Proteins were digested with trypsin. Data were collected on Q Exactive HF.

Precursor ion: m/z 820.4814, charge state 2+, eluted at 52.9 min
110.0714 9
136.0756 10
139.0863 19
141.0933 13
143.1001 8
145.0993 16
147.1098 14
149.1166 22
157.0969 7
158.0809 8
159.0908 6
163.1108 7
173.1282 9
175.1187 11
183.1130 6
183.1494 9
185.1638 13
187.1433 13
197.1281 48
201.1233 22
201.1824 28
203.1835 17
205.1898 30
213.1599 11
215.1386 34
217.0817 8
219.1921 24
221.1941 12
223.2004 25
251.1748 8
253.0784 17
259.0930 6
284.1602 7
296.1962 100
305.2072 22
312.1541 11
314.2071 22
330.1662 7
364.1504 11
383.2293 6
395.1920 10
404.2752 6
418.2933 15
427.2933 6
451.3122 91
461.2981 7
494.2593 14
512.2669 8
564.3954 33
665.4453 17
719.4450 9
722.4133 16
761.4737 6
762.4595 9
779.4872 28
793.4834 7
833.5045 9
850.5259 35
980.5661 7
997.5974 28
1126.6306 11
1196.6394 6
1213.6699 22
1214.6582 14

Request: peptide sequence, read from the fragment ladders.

Charge 2+ and m/z 820.4814 put the neutral mass of the precursor at 1638.948 Da.

The y-ion series, read from the C-terminus, with a start of 19.018 (water plus a proton):
y1 451.3122: +432.2944 = K(+304.21)
y2 564.3954: +113.0832 = L/I
y3 665.4453: +101.0499 = T
y4 779.4872: +114.0419 = N
y5 850.5259: +71.0387 = A
y6 997.5974: +147.0715 = F
y7 1126.6306: +129.0332 = E
y8 1213.6699: +87.0393 = S
MH+ minus the last y ion: 426.29 = an unread stretch

The b-ion series, read from the N-terminus, with a start of 1.007 (one proton):
b2 215.1386: +214.1313 = perhaps L/I + T (order unknown)
b3 314.2071: +99.0685 = V
b4 427.2933: +113.0862 = L/I

These steps get as far as (214.1313 Da)VLSEFANTLK[+304.2054], leaving the gaps open. I and L are not distinguished.

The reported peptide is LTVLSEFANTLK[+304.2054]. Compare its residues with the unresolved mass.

- LT: calculated 214.132, observed 214.1313
The peptide's calculated mass is 1638.950 Da.

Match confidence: 0.99
Annotation:
451.3122,y1
564.3954,y2
665.4453,y3
779.4872,y4
850.5259,y5
997.5974,y6
1126.6306,y7
1213.6699,y8
215.1386,b2
314.2071,b3
427.2933,b4
761.4737,y4-H2O
762.4595,y4-NH3
833.5045,y5-NH3
980.5661,y6-NH3
1196.6394,y8-NH3
197.1281,b2-H2O
296.1962,b3-H2O
187.1433,a2
173.1282,internal TV-CO
183.1130,internal TV-H2O
185.1638,internal VL-CO
201.1233,internal TV
213.1599,internal VL
217.0817,internal SE
312.1541,internal LSE-H2O
330.1662,internal LSE
364.1504,internal SEF